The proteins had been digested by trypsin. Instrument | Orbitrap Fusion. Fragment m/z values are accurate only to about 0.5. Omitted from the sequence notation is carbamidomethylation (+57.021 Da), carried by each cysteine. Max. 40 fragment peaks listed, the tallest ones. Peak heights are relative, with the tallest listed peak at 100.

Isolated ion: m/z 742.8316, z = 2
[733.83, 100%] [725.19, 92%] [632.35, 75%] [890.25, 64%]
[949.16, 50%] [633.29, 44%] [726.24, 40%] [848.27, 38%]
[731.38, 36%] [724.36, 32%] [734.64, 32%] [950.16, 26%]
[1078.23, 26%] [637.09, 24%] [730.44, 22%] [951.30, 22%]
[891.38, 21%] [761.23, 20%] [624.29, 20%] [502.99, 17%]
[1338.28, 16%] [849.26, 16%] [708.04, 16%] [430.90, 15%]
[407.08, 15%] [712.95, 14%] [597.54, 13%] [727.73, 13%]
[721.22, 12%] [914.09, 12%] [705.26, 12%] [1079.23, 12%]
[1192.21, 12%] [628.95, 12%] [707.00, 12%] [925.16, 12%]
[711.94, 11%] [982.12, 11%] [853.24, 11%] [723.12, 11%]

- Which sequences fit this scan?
  * GYWETSEENLEK, 99%

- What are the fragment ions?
  p-H2O²⁺ at 733.83; y5 at 632.35; y8 at 949.16; y7 at 848.27; b6 at 724.36; y8+i at 950.16; y9 or b9-H2O at 1078.23; b5 at 637.09; y6 at 761.23; y4 at 502.99; b11 at 1338.28; y7+i at 849.26; b3 at 407.08; b10-NH3 at 1192.21; b8 at 982.12; b7 at 853.24

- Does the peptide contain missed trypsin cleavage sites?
  There are none.

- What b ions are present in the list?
  b3, b5, b6, b7, b8 and b11.

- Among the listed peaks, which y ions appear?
  y4, y5, y6, y7 and y8.